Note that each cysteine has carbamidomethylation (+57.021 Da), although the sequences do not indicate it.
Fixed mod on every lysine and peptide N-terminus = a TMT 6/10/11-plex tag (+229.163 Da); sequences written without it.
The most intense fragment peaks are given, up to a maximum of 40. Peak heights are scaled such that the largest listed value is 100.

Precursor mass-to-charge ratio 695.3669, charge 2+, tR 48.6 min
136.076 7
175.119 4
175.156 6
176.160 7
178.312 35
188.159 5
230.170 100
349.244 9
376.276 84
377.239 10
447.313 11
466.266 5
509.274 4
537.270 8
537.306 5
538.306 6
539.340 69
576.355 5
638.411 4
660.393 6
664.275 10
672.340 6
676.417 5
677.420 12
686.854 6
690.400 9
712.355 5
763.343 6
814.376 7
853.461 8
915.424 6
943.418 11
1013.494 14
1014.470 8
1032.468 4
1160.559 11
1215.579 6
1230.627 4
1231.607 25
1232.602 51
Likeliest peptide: FCYNEAK, almost certain
PTMs: only the fixed ones | Molecular formula: C57[13C]8H98N12[15N]2O17S | Theoretical neutral mass: 1388.7164 Da | Mass error: +2.0 ppm | Share of listed intensity explained: 51% | Bond coverage: 6 of 6 | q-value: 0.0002 | Organism: Arabidopsis thaliana
Assigned peaks:
136.076 7 imm. Y
175.119 4 none
175.156 6 none
176.160 7 none
178.312 35 none
188.159 5 none
230.170 100 intact tag
349.244 9 a1
376.276 84 y1
377.239 10 b1
447.313 11 y2
466.266 5 none
509.274 4 a2
537.270 8 b2
537.306 5 none
538.306 6 none
539.340 69 none
576.355 5 y3
638.411 4 none
660.393 6 none
664.275 10 none
672.340 6 a3
676.417 5 none
677.420 12 none
686.854 6 prec-NH3^2
690.400 9 y4
712.355 5 none
763.343 6 none
814.376 7 b4
853.461 8 y5
915.424 6 a5
943.418 11 b5
1013.494 14 y6
1014.470 8 none
1032.468 4 none
1160.559 11 none
1215.579 6 none
1230.627 4 none
1231.607 25 none
1232.602 51 none

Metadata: Sample: Arabidopsis thaliana. Experimental condition: strain: Col-4; material: seedlings; genotype: wild type; medium: half-strength Murashige and Skoog, 1% sucrose, agar; fraction: 5. Digestion protease: trypsin. Acquisition details: instrument Orbitrap Fusion Lumos, fragmentation HCD.